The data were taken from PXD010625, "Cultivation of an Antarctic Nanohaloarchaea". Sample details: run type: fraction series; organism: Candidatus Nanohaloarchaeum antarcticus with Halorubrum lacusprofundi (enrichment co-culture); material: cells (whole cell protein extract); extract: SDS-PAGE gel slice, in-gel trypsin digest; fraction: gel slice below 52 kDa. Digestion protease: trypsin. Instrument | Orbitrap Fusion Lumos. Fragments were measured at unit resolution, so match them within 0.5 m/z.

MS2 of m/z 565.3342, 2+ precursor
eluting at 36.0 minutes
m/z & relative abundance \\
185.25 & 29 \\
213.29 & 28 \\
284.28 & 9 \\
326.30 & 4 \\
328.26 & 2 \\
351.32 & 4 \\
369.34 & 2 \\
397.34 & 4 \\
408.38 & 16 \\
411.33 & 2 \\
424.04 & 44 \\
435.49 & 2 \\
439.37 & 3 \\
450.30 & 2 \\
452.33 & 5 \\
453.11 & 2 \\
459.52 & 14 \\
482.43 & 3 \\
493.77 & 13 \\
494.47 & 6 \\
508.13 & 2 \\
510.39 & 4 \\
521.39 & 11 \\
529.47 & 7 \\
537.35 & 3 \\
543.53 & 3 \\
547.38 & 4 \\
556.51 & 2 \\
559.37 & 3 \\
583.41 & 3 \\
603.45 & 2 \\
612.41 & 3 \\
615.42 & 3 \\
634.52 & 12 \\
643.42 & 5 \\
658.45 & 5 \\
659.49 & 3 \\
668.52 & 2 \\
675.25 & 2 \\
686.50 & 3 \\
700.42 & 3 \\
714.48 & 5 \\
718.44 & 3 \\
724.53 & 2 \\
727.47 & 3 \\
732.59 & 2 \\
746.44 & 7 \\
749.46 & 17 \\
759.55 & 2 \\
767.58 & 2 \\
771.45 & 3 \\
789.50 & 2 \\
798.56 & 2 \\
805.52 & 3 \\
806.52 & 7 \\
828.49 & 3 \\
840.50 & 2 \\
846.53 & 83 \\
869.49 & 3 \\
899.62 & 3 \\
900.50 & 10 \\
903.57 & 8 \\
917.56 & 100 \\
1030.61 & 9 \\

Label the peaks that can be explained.
y3+ 351.32
y4+ 408.38
y5+ 521.39
y6+ 634.52
y7+ 749.46
y8+ 846.53
y8++ 424.04
y9+ 917.56
y9++ 459.52
y10+ 1030.61
b2+ 213.29
b3+ 284.28
y8-H2O+ 828.49
y9-H2O+ 899.62
y9-NH3+ 900.50
a2+ 185.25
parent-H2O++ 556.51

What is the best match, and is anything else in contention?
1. VIAPDLIGFGK: 0.99

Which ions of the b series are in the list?
b2 and b3.

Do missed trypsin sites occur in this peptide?
It has none.

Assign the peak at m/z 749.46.
Identity of m/z 749.46: y7+ - the last 7 residues (DLIGFGK), charge 1+.

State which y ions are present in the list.
y3, y4, y5, y6, y7, y8, y9 and y10.